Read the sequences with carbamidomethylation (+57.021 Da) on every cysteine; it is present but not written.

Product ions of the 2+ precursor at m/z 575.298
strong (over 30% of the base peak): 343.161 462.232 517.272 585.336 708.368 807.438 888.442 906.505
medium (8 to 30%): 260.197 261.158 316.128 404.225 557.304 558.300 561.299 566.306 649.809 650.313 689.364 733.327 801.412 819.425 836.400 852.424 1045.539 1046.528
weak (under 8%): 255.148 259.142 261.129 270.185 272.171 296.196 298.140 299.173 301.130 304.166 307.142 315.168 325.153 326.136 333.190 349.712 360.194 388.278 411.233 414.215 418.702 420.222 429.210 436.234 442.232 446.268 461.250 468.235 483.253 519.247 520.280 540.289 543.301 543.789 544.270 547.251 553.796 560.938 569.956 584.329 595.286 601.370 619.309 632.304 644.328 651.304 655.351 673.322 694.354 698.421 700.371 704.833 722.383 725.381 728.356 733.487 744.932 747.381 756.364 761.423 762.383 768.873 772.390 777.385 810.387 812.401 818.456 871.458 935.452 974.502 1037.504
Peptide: NEVVFVGTER [confident]
Intensity explained: 38%; Backbone bonds with an ion: 5 of 9; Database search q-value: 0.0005; Protein: UDP-N-acetylglucosamine--N-acetylmuramyl-(pentapeptide) pyrophosphoryl-undecaprenol N-acetylglucosamine transferase (murG, Q1D0T0); Neutral mass: 1148.581 Da; Residues the ladder does not order: N1-E2, G7-R10
Fragment matches: y4 at 462.232, y5 at 561.299, y6 at 708.368, y7 at 807.438, y7++ at 404.225, y8 at 906.505, b3 at 343.161, b4 at 442.232, y5-NH3 at 544.270, b3-H2O at 325.153, b3-NH3 at 326.136, b7-NH3 at 728.356, a3 at 315.168, int FVG at 304.166

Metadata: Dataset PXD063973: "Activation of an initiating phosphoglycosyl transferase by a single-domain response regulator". This one is from Myxococcus xanthus DK 1622. Experimental condition: strain: DK1622 background; material: cells. Digestion protease: trypsin. The fragmentation method was HCD, and the measurements were made on Orbitrap Exploris 480.